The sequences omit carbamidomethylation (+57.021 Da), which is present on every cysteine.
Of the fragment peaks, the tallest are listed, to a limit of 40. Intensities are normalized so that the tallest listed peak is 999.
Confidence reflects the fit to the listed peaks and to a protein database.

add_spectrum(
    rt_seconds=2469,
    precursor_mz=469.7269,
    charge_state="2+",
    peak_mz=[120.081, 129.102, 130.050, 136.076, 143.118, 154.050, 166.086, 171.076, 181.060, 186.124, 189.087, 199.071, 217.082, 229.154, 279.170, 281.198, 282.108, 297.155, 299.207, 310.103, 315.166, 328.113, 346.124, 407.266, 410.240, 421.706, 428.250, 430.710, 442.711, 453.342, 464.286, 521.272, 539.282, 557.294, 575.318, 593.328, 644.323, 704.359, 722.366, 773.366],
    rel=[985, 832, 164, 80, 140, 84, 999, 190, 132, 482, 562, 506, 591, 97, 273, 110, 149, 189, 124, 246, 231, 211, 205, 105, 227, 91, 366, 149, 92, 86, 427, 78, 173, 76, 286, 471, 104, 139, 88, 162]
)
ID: [Acetyl]-SSEEGKLF
Confidence in the match: high, 99%
Elemental formula: C41H63N9O16; Calculated mass: 937.4393 Da; Error: -0.0 ppm; Share of listed intensity explained: 71%; Protein match: RNA-binding protein 3 (RBM3, P98179); Protein positions: 2-9; Neutral mass: 937.439 Da; Order not fixed by the main ion series: none
What each peak is: 166.086 -> y1, 279.170 -> y2, 407.266 -> y3, 464.286 -> y4, 593.328 -> y5, 722.366 -> y6, 130.050 -> b1, 217.082 -> b2, 346.124 -> b3, 773.366 -> b7, 575.318 -> y5-H2O, 704.359 -> y6-H2O, 199.071 -> b2-H2O, 328.113 -> b3-H2O, 189.087 -> a2, 186.124 -> int. GK, 297.155 -> int. EGK-H2O, 299.207 -> int. GKL, 315.166 -> int. EGK, 428.250 -> int. EGKL, 120.081 -> Imm-F

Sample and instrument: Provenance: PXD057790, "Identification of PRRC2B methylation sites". Biological source: Homo sapiens. Experimental condition: strain: HEK 293T; extract: chymotrypsin digest. The proteins had been digested by chymotrypsin. Acquisition: HCD on Q Exactive.